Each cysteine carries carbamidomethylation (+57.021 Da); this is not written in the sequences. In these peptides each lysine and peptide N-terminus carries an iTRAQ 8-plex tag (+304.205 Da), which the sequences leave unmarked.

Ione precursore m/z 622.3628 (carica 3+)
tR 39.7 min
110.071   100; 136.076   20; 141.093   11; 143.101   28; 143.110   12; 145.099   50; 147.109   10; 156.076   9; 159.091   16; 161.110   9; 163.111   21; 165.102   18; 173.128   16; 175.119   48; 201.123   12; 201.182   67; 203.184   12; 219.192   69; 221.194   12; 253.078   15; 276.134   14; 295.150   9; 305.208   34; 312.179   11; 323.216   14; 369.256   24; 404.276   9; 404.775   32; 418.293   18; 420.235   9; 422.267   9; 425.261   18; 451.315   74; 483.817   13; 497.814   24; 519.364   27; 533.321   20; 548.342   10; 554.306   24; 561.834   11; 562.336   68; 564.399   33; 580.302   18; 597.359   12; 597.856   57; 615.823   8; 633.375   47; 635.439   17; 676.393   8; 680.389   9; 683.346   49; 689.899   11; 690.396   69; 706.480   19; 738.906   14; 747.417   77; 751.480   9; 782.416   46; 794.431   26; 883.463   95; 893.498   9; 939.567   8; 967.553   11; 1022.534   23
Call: IDFNVEHAALK
Confidence: 99%
Modifications: only the fixed ones
Calculated monoisotopic mass: 1864.0668 Da
Matched intensity: 23%
Cleavages seen: 10 of 10
Protein's organism: Penaeus vannamei
Residues the ladder does not order: none
Identified fragments:
110.071   100 imm(H); 136.076   20 none; 141.093   11 none; 143.101   28 none; 143.110   12 none; 145.099   50 none; 147.109   10 none; 156.076   9 none; 159.091   16 none; 161.110   9 none; 163.111   21 none; 165.102   18 none; 173.128   16 none; 175.119   48 none; 201.123   12 none; 201.182   67 none; 203.184   12 none; 219.192   69 none; 221.194   12 none; 253.078   15 none; 276.134   14 none; 295.150   9 none; 305.208   34 cleaved tag; 312.179   11 none; 323.216   14 none; 369.256   24 none; 404.276   9 none; 404.775   32 none; 418.293   18 b1; 420.235   9 none; 422.267   9 y5^2; 425.261   18 none; 451.315   74 y1; 483.817   13 none; 497.814   24 none; 519.364   27 none; 533.321   20 b2; 548.342   10 none; 554.306   24 none; 561.834   11 none; 562.336   68 none; 564.399   33 y2; 580.302   18 b7^2; 597.359   12 none; 597.856   57 none; 615.823   8 b8^2; 633.375   47 none; 635.439   17 y3; 676.393   8 none; 680.389   9 b3; 683.346   49 none; 689.899   11 none; 690.396   69 none; 706.480   19 none; 738.906   14 none; 747.417   77 none; 751.480   9 none; 782.416   46 none; 794.431   26 b4; 883.463   95 none; 893.498   9 b5; 939.567   8 none; 967.553   11 none; 1022.534   23 b6
Probable second peptide in the scan: KAWEAANNITVEELHR/4 at m/z 623.10, with y1 175.119, y3 425.261, y5 683.346, y6 782.416, y7 883.463

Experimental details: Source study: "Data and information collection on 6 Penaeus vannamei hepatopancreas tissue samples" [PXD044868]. Sample organism: Penaeus vannamei. Recorded for this sample: material: hepatopancreas; treatment: white spot syndrome virus infection; time: 12 h post infection. The proteins had been digested by trypsin. Instrument of acquisition: Q Exactive HF.